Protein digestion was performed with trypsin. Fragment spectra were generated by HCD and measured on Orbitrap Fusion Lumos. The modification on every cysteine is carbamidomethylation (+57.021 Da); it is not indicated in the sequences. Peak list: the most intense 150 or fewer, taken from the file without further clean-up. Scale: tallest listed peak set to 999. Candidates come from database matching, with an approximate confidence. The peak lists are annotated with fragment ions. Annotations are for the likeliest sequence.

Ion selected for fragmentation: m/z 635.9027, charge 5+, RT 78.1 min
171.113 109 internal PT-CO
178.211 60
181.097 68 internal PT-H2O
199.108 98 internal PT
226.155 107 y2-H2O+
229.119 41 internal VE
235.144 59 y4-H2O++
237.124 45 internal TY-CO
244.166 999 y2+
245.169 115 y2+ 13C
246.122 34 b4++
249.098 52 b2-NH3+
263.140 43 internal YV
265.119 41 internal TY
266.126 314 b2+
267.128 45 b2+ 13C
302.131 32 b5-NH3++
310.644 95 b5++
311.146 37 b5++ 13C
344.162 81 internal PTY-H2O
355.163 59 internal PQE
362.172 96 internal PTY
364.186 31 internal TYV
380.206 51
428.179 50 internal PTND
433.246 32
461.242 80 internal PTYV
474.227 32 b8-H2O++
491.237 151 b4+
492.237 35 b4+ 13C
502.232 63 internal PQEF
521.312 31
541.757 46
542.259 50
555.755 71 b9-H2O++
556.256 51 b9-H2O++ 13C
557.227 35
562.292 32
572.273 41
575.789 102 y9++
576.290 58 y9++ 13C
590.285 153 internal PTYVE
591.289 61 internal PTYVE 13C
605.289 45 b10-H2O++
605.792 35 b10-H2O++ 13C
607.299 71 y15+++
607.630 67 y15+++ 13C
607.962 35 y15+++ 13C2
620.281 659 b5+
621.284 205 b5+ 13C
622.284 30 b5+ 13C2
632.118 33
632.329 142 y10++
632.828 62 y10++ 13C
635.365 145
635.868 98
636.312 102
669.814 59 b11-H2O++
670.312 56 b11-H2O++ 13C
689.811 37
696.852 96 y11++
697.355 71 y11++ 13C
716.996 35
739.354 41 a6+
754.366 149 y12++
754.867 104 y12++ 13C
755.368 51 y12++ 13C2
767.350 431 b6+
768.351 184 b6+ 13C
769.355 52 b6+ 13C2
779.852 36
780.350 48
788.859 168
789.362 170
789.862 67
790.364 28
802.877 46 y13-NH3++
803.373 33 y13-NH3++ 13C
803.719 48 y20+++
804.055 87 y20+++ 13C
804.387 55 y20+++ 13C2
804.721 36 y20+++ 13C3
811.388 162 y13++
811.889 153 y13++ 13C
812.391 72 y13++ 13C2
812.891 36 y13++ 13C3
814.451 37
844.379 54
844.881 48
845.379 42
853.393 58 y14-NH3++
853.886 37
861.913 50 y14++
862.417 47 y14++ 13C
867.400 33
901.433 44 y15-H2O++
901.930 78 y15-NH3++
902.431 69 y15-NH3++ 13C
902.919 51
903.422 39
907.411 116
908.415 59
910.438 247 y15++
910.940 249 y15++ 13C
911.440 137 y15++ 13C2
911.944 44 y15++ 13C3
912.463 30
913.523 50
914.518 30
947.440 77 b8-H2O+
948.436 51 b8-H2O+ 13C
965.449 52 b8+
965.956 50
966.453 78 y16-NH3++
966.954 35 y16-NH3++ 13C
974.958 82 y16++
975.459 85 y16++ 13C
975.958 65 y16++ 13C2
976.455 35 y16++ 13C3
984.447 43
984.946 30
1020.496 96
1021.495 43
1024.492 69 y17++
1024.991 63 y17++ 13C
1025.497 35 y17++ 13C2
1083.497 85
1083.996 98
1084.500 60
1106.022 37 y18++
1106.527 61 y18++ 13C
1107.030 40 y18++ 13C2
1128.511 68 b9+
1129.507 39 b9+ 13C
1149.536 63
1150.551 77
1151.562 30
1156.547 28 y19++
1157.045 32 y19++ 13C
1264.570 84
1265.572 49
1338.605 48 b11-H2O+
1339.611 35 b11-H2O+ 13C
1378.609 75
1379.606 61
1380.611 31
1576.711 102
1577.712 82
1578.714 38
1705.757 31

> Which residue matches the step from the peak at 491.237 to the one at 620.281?
Observed difference: 129.044. Matching residue: glutamate (E). Residue mass: 129.043.

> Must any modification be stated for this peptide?
No.

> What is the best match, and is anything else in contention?
HQPQEFPTYVEPTNDEICEAFRKDPK
Chance of being right: 99%

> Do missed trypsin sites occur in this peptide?
Yes, 2; the enzyme did not cut after R22 and K23.

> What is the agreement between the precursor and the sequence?
Theory gives m/z 635.9016; the error is then +1.7 ppm.